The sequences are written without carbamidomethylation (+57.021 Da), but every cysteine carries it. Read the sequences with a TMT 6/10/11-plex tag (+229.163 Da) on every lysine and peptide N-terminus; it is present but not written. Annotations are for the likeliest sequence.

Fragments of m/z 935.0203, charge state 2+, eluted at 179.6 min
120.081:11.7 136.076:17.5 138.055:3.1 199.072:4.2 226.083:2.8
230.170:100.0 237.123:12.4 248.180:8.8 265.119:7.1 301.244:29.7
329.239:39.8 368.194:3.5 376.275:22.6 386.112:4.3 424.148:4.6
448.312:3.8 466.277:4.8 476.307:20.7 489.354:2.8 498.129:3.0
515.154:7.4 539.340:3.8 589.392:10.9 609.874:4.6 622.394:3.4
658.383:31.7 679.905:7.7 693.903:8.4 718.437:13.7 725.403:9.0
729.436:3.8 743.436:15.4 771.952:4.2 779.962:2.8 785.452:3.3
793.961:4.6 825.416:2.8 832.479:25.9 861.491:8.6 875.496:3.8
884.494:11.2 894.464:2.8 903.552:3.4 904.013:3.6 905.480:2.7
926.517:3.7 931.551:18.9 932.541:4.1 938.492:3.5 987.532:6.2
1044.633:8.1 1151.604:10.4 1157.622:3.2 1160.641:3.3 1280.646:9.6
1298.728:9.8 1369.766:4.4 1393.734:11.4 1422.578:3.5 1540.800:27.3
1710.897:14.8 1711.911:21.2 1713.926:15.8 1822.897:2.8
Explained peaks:
- y7, 825.416
- y8, 938.492
- y10, 1151.604
- y11, 1280.646
- y12, 1393.734
- y13, 1540.800
- b1, 329.239
- b2, 476.307
- b3, 589.392
- b4, 718.437
- b5, 832.479
- b6, 931.551
- b7, 1044.633
- b9^2, 658.383
- b10^2, 693.903
- b11^2, 743.436
- b12^2, 793.961
- b13^2, 875.496
- y2-H2O, 265.119
- b9-NH3, 1298.728
- b10-NH3, 1369.766
- b12-NH3^2, 785.452
- a1, 301.244
- a2, 448.312
- a6, 903.552
- immonium F, 120.081
- immonium Y, 136.076
- intact tag, 230.170
Candidate sequences:
- VFLENVIRDAVTYT 99%
Calculated monoisotopic mass: 1868.0247 Da; Mass error: +0.7 ppm; Share of listed intensity explained: 66%; Bond coverage: 12 of 13; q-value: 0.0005; Source protein: Histone H4 (H4C1, P62805); Location: 61-74; Organism: Homo sapiens; Observed mass: 1868.026 Da; Peptide ends: one end was not made by the enzyme; Order not fixed by the main ion series: R8-D9

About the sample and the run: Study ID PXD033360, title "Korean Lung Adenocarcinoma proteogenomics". Material from Homo sapiens was analysed. Sample details: material: lung tissue; clinical group: never-smoker lung adenocarcinoma without EGFR or ALK alteration; extract: tryptic peptides, high-pH reversed-phase fraction, global proteome; fraction: 21. Proteolytic enzyme: trypsin. Fragment spectra were generated by HCD and measured on Q Exactive.